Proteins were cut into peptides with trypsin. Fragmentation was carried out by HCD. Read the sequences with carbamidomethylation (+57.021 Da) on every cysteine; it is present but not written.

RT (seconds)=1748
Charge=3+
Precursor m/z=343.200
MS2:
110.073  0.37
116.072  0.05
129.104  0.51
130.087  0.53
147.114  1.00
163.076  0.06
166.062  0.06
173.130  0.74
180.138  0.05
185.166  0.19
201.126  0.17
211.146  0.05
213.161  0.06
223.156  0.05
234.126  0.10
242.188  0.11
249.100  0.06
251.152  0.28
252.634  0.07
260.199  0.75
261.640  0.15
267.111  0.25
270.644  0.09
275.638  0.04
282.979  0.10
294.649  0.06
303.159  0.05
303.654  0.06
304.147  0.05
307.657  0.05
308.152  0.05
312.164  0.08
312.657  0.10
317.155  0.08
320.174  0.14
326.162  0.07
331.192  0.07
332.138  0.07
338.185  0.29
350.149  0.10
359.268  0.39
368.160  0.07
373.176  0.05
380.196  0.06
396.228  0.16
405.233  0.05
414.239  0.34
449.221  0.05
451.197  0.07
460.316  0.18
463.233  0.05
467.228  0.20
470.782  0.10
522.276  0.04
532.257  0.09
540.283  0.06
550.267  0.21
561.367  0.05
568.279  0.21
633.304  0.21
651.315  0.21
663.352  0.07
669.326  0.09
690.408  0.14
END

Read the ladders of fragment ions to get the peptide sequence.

The precursor ion at m/z 343.200 carries charge 3+, so its neutral mass is 1026.578 Da.

y series, reading in from the C-terminus, initial value water plus a proton (19.018):
y1 147.114: +128.096 = K
y2 260.199: +113.085 = L/I
y3 359.268: +99.069 = V
y4 460.316: +101.048 = T
y5 561.367: +101.051 = T
y6 690.408: +129.041 = possibly E
Remaining mass between the last y ion and MH+: 337.18 = a gap of unknown composition

Starting from a proton (1.007), the b series reads from the N-terminus:
b2 201.126: +200.119 = a gap that could be L/I + S, or T + V
b3 338.185: +137.059 = H
b4 467.228: +129.043 = possibly E
b5 568.279: +101.051 = T
b6 669.326: +101.047 = T
The last b ion falls 340.25 short of MH+ minus water, which corresponds to a gap of unknown composition

These steps get as far as [200.119 Da]H[129.043 Da]TTVLK, leaving the gaps open. Read L as L or I.

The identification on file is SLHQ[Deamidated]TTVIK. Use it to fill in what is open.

200.119: SL, 200.116 by calculation
129.043: Q[Deamidated], 129.043 by calculation
Peptide mass: 1026.571 Da (calculated).

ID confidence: 99%
Identified fragments: 147.114 (y1), 260.199 (y2), 359.268 (y3), 180.138 (y3 2+), 460.316 (y4), 561.367 (y5), 690.408 (y6), 414.239 (y7 2+), 470.782 (y8 2+), 201.126 (b2), 338.185 (b3), 467.228 (b4), 568.279 (b5), 669.326 (b6), 129.104 (y1-H2O), 130.087 (y1-NH3), 242.188 (y2-H2O), 405.233 (y7-H2O 2+), 320.174 (b3-H2O), 449.221 (b4-H2O), 550.267 (b5-H2O), 275.638 (b5-H2O 2+), 651.315 (b6-H2O), 326.162 (b6-H2O 2+), 173.130 (a2), 540.283 (a5), 185.166 (internal-VI-CO), 213.161 (internal-VI), 223.156 (internal-LH-CO), 251.152 (internal-LH), 267.111 (internal-HQ[Deamidated]), 350.149 (internal-HQ[Deamidated]T-H2O), 368.160 (internal-HQ[Deamidated]T), 380.196 (internal-LHQ[Deamidated]), 110.073 (imm. H)